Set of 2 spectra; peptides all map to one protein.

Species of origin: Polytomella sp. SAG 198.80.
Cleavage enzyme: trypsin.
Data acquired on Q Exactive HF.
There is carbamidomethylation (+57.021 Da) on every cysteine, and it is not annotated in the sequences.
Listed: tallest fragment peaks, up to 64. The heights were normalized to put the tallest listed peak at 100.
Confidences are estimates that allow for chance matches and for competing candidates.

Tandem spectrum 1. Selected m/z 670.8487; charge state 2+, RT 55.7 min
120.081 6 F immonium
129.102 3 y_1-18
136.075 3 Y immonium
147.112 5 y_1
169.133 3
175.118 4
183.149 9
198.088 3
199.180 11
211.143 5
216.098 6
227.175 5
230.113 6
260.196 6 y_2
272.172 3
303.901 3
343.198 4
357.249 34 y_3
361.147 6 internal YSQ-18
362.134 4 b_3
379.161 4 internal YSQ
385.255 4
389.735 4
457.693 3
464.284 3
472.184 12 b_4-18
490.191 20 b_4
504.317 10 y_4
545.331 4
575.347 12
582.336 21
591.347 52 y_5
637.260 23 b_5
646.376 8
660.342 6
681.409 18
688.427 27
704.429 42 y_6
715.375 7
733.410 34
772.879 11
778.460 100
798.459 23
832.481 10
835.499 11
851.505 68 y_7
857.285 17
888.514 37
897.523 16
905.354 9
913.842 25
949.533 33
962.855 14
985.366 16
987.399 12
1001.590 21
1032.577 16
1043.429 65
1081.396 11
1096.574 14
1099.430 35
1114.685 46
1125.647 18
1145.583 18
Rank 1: [-17.0265]-QYSQFISFPIK, probability 99%

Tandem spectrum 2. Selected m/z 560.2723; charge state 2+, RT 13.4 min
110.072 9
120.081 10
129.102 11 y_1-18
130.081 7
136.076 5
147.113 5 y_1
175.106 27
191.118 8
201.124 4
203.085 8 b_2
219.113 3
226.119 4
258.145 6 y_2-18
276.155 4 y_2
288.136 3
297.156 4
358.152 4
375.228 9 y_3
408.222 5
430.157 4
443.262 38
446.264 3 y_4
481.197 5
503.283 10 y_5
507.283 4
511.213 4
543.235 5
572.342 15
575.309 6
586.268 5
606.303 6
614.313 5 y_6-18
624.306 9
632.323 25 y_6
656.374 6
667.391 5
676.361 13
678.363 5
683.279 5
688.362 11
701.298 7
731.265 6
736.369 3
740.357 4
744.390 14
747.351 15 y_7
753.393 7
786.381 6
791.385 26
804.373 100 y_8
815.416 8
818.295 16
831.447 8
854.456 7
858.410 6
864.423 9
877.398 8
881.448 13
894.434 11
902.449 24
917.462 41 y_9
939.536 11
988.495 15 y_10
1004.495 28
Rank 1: MAIGDEGAVEK, probability 99%

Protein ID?
Heat shock protein 90 (PPAR00522_LOCUS21961, A0A7S0YTP6, Polytomella parva).

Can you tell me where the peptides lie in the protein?
QYSQFISFPIK (114-124), MAIGDEGAVEK (599-609).

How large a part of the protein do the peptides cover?
The sequence coverage is 22 of 613 residues, equal to 4%.